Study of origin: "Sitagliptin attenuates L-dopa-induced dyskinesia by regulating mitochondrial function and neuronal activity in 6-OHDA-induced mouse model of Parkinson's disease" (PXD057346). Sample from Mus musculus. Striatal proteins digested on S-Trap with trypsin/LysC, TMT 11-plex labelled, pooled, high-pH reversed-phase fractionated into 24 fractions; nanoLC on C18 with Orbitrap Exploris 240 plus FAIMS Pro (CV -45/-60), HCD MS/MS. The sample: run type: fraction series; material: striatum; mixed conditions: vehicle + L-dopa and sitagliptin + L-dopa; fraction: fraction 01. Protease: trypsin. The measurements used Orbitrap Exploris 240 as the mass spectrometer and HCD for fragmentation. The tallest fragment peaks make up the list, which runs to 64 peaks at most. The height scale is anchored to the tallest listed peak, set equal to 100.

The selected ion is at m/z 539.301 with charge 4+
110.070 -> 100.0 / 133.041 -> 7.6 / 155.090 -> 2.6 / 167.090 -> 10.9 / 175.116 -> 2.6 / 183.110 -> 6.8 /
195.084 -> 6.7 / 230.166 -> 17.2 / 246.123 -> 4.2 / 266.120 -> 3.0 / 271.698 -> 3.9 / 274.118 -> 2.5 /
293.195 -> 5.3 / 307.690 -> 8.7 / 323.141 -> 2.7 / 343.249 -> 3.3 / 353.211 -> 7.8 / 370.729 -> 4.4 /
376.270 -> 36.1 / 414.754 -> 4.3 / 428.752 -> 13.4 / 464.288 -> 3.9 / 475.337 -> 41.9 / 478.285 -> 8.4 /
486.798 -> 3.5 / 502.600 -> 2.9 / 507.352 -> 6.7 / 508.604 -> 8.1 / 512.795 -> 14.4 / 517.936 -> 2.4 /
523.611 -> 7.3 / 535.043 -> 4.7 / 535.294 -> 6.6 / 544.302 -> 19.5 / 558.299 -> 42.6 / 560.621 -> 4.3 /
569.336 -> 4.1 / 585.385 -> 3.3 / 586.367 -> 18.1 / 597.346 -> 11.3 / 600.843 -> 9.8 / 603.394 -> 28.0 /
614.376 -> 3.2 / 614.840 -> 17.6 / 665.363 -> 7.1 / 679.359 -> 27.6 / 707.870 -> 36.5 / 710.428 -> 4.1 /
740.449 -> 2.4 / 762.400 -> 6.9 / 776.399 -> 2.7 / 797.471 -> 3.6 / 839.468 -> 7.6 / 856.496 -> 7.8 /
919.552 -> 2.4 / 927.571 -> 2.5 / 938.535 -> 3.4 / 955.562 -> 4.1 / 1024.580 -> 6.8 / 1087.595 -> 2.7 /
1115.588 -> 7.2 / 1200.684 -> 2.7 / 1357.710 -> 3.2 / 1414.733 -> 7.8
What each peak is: 376.270 (y1+ +K[TMT6plex]) | 475.337 (y2+ +V) | 603.394 (y3+ +Q) | 740.449 (y4+ +H) | 370.729 (y4++) | 797.471 (y5+ +G) | 343.249 (b1+ +[TMT6plex]-I) | 614.376 (b3+ +RD) | 307.690 (b3++) | 856.496 (b5+ +LE) | 428.752 (b5++) | 955.562 (b6+ +V) | 478.285 (b6++) | 1115.588 (b7+ +C[Carbamidomethyl]) | 558.299 (b7++) | 614.840 (b8++ +L) | 1357.710 (b9+ +E) | 679.359 (b9++) | 1414.733 (b10+ +G) | 707.870 (b10++) | 776.399 (b11++ +H) | 517.936 (b11+++) | 560.621 (b12+++ +Q) | 585.385 (y3-H2O+) | 586.367 (y3-NH3+) | 762.400 (y11-NH3++) | 597.346 (b3-NH3+) | 710.428 (b4-NH3+) | 839.468 (b5-NH3+) | 938.535 (b6-NH3+) | 927.571 (a6+) | 1087.595 (a7+) | 535.043 (parent-NH3++++) | 167.090 (GH-CO internal) | 195.084 (GH internal) | 246.123 (C[Carbamidomethyl]L-CO internal) | 266.120 (HQ internal) | 274.118 (C[Carbamidomethyl]L internal) | 323.141 (GHQ internal) | 110.070 (immonium H) | 133.041 (immonium C(cam)) | 230.166 (whole tag) | 535.294 (parent-NH3++++ isotope)
Proposed peptide: [TMT6plex]-IRDLEVC[Carbamidomethyl]LEGHQVK[TMT6plex] (almost certain)
Modified residues: a TMT 6/10/11-plex tag on the N-terminus, carbamidomethylation on C7 and a TMT 6/10/11-plex tag on K14
Cleavages seen: 11 of 13
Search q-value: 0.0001
Source protein: Liprin-beta-2 (Ppfibp2, O35711)
Position in protein: 139-152
Organism: Mus musculus
Measured neutral mass: 2153.175 Da